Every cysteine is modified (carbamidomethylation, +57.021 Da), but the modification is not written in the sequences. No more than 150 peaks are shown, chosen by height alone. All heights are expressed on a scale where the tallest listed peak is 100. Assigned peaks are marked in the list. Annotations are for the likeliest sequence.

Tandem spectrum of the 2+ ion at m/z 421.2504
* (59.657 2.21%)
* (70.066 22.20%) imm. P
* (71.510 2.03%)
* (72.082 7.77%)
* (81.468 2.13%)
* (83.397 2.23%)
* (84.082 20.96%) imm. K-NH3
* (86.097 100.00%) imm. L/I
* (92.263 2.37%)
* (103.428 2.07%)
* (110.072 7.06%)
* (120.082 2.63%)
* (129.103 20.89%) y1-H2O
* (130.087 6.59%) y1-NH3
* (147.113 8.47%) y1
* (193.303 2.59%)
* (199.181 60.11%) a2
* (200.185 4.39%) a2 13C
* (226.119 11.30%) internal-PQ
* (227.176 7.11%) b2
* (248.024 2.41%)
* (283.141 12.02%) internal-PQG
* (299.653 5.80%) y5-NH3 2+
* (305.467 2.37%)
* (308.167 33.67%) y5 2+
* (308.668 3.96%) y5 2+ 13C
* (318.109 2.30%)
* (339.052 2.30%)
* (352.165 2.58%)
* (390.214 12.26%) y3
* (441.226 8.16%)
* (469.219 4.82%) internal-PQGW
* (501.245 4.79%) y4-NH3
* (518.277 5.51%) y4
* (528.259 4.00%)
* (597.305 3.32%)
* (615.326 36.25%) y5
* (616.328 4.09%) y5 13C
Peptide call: LIPQGWK
Reliability: 0.98
Precursor mass error: +0.6 ppm | Matched intensity: 86% | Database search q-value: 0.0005 | Order not fixed by the main ion series: G5-W6

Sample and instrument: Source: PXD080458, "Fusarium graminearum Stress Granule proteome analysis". Sample species: Fusarium graminearum. Recorded for this sample: extract: stress granule-enriched fraction. The protein sample was treated with trypsin for digestion. The spectra were recorded on Q Exactive.